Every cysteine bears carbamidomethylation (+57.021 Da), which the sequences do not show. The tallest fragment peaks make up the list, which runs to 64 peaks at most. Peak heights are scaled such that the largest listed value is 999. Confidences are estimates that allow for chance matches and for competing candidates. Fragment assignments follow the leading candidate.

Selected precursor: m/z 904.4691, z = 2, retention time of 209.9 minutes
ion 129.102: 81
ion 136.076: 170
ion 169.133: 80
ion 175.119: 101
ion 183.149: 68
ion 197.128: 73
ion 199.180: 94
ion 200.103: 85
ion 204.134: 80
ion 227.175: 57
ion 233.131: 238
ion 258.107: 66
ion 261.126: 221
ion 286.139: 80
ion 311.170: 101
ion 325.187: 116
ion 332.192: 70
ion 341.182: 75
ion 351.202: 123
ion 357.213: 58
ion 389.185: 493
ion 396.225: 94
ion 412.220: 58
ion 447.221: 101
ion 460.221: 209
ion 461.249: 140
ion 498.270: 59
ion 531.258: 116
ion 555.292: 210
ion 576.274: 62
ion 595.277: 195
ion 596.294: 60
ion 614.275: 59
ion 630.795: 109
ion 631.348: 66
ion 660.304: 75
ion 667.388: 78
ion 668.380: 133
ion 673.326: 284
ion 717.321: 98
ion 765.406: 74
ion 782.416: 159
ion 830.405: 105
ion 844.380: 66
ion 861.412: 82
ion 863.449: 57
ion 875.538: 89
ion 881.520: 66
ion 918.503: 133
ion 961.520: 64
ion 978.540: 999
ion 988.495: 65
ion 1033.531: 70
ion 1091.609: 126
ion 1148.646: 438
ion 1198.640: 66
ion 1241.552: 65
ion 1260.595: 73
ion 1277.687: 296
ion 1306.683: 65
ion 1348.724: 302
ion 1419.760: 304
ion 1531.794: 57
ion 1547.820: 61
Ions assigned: 204.13 (y2 +GK); 351.20 (y3 +F); 498.27 (y4 +F); 555.29 (y5 +G); 668.38 (y6 +L); 782.42 (y7 +N); 978.54 (y9 +PV); 1148.65 (y11 +GL); 1277.69 (y12 +E); 1348.72 (y13 +A); 1419.76 (y14 +A); 1547.82 (y15 +Q); 261.13 (b2 +M[Oxidation]L); 389.19 (b3 +Q); 460.22 (b4 +A); 531.26 (b5 +A); 660.30 (b6 +E); 717.32 (b7 +G); 830.41 (b8 +L); 129.10 (y1-H2O); 961.52 (y9-NH3); 197.13 (b2-CH4SO); 325.19 (b3-CH4SO); 396.23 (b4-CH4SO); 233.13 (a2); 200.10 (int. QA); 258.11 (int. AEG); 311.17 (int. PVN)
What it could be: {"M[Oxidation]LQAAEGLPVNLGFFGK": "fairly confident"}
Modifications: oxidation on M1 | Theoretical neutral mass: 1806.9338 Da | Precursor mass error: -5.6 ppm | Share of listed intensity explained: 63% | Bond coverage: 13 of 16 | Residues whose order the peaks leave open: M1-L2, P9-V10, G16-K17

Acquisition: Sample details: organism: Synechococcus; treatment: uninfected. Protein digestion was performed with trypsin. Fragmentation was carried out by HCD, with Q Exactive as the instrument.